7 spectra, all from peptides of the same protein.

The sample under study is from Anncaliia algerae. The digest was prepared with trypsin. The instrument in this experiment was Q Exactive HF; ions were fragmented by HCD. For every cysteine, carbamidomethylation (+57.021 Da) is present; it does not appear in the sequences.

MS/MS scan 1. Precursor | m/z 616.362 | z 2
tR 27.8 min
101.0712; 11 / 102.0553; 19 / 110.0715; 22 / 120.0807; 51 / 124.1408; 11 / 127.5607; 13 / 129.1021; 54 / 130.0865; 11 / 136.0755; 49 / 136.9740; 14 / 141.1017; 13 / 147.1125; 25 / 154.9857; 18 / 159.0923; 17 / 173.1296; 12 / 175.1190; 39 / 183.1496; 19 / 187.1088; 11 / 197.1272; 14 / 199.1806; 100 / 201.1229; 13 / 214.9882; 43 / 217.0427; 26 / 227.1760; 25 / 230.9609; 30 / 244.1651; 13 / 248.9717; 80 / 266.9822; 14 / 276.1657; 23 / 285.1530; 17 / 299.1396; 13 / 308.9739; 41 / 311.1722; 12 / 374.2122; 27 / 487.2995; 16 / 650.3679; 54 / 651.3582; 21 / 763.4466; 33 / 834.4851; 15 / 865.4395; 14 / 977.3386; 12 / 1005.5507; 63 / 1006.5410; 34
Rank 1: LLGNAIYLAQR
Confidence: 99%
Peak annotations:
a2: 199.18
y9: 1005.55
y5: 650.37
imm. Y: 136.08
y1: 175.12
y6: 763.45
y3: 374.21
b2: 227.18
y4: 487.30
y7: 834.49
imm. Q: 101.07

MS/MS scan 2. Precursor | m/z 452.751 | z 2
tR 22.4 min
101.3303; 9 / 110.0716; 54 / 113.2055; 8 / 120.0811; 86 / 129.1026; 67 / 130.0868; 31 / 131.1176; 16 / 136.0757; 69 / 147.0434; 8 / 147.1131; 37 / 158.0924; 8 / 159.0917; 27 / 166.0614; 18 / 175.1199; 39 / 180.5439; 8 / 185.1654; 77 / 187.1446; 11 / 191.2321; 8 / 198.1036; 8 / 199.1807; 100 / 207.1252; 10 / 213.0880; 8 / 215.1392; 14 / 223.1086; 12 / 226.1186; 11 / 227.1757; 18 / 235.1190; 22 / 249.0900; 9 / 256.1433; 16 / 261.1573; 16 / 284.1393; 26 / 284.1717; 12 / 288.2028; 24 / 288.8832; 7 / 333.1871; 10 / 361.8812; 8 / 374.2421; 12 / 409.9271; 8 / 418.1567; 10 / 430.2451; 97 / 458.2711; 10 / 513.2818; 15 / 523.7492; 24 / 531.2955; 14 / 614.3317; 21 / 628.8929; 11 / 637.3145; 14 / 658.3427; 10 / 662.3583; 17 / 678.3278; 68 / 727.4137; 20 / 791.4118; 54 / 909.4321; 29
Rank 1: ILM(+15.99)TPWK
Confidence: 99%
Peak annotations:
a2: 199.18
y3: 430.25
y5: 678.33
y1-H2O: 129.10
y6: 791.41
y1: 147.11
y1-NH3: 130.09
imm. W: 159.09
y5-CH4SO: 614.33
y6-CH4SO: 727.41
b2: 227.18
y4-H2O: 513.28
y4: 531.30

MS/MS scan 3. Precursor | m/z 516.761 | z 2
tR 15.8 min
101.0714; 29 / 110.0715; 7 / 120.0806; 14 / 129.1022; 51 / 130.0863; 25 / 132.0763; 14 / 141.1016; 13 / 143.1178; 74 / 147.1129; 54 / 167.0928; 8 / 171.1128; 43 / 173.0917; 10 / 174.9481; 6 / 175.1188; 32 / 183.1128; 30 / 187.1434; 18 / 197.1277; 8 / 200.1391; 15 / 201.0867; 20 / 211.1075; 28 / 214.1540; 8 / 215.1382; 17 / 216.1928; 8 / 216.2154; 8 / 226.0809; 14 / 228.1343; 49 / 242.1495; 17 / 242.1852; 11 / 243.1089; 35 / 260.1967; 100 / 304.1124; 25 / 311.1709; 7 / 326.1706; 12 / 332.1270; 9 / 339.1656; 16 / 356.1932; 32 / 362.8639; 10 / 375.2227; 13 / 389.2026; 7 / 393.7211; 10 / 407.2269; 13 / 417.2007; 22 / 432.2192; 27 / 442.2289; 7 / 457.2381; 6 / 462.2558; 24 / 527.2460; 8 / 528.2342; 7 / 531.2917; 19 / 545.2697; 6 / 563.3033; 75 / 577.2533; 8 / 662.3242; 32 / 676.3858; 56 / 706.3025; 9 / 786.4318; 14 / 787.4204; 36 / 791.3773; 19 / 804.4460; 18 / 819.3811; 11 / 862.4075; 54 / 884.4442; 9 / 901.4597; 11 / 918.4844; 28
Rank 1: AVAEMVAADR
Confidence: 99%
Peak annotations:
a2: 143.12
y8: 862.41
b2: 171.11
y1: 175.12
y6: 662.32
y4: 432.22
y5: 531.29
y7: 791.38
b3: 242.15
internal AEM: 332.13
a3: 214.15

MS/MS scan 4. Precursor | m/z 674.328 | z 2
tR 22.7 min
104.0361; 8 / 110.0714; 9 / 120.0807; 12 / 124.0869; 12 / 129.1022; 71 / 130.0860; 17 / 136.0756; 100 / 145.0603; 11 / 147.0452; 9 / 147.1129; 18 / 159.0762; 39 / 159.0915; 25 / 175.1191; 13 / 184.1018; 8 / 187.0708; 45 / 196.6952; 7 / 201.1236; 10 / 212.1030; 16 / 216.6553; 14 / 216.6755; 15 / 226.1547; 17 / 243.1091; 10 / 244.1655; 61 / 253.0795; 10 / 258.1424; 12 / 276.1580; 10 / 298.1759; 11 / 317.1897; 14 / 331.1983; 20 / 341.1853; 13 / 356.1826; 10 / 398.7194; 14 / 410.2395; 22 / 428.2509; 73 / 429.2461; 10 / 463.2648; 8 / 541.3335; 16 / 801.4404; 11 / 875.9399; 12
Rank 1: DASGSEM(+15.99)LLPSPK
Confidence: 99%
Peak annotations:
y4: 428.25
y1-H2O: 129.10
y2: 244.17
b2: 187.07
a2: 159.08
y4-H2O: 410.24
y3: 331.20
y1: 147.11
y2-H2O: 226.15
y1-NH3: 130.09
y5: 541.33
internal LPS: 298.18

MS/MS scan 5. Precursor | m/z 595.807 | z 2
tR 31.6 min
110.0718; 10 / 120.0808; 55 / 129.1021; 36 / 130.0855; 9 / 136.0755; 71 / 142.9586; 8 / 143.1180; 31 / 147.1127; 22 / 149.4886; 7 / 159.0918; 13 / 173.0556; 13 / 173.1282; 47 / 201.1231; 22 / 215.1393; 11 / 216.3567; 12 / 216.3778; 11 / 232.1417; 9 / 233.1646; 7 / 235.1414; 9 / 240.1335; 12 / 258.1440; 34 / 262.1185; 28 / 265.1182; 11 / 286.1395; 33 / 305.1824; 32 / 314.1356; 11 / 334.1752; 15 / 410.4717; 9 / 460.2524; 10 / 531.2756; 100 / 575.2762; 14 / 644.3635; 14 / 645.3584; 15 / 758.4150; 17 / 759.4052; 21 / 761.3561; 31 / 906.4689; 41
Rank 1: DGIFNIPESAK
Confidence: 99%
Peak annotations:
y5: 531.28
imm. F: 120.08
y1-H2O: 129.10
a3: 258.14
b3: 286.14
y3: 305.18
internal FN: 262.12
y1: 147.11
y2-NH3: 201.12
y6: 644.36
b2: 173.06
internal PES: 314.14
y1-NH3: 130.09

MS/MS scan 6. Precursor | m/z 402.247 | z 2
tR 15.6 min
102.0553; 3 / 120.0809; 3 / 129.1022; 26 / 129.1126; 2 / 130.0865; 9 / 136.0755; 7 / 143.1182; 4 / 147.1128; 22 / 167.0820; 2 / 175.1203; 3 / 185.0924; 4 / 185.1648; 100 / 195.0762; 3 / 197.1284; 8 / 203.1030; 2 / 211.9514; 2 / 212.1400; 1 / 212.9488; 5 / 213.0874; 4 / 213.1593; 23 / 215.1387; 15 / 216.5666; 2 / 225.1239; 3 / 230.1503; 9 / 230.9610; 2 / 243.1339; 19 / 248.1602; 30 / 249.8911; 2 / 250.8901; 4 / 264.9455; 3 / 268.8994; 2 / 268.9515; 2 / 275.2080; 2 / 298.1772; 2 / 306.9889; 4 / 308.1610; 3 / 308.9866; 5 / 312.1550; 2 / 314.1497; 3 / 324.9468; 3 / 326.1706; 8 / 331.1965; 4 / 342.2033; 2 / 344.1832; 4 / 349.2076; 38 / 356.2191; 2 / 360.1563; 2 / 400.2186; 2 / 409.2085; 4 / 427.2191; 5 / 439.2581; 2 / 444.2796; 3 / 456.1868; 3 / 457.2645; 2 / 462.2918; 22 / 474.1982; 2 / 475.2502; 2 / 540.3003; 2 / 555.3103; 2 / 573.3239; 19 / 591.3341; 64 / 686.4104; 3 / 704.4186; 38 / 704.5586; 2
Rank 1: VLEITTK
Confidence: 99%
Peak annotations:
a2: 185.16
y5: 591.33
y3: 349.21
y6: 704.42
y2: 248.16
y1-H2O: 129.10
b2: 213.16
y4: 462.29
y1: 147.11
y5-H2O: 573.32
internal LE: 243.13
internal IT: 215.14
y2-H2O: 230.15
y1-NH3: 130.09
internal EIT-H2O: 326.17
internal IT-H2O: 197.13
y3-H2O: 331.20
internal TT-H2O: 185.09
internal EIT: 344.18
imm. E: 102.06
y4-H2O: 444.28
y6-H2O: 686.41
internal LE-H2O: 225.12
internal LEIT: 457.26
b3: 342.20
internal TT: 203.10
internal LEI: 356.22

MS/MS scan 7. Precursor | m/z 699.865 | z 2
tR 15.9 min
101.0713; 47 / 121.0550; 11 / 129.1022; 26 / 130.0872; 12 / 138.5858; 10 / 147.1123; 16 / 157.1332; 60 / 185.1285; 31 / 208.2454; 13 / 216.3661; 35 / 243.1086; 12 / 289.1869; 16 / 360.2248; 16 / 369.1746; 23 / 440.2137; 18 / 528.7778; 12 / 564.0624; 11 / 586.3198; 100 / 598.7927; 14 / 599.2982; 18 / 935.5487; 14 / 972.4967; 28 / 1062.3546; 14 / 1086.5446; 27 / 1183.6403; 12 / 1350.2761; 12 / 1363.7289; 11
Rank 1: ALQNGDTIPEAAAK
Confidence: 99%
Peak annotations:
y6: 586.32
a2: 157.13
imm. Q: 101.07
b2: 185.13
y10: 972.50
y11: 1086.54
y1-H2O: 129.10
internal PEAA: 369.17
internal PEAAA: 440.21
y4: 360.22
y3: 289.19
y1: 147.11
internal QN: 243.11
y1-NH3: 130.09

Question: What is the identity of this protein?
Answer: Bromo domain-containing protein (H312_02738, A0A059EYC7).

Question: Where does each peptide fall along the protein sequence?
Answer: AVAEMVAADR (95-104), ALQNGDTIPEAAAK (537-550), DGIFNIPESAK (704-714), DASGSEMLLPSPK (765-777), ILMTPWK (807-813), VLEITTK (969-975), LLGNAIYLAQR (1092-1102).

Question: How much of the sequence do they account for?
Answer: They cover 6% of the protein, 73 of its 1156 residues.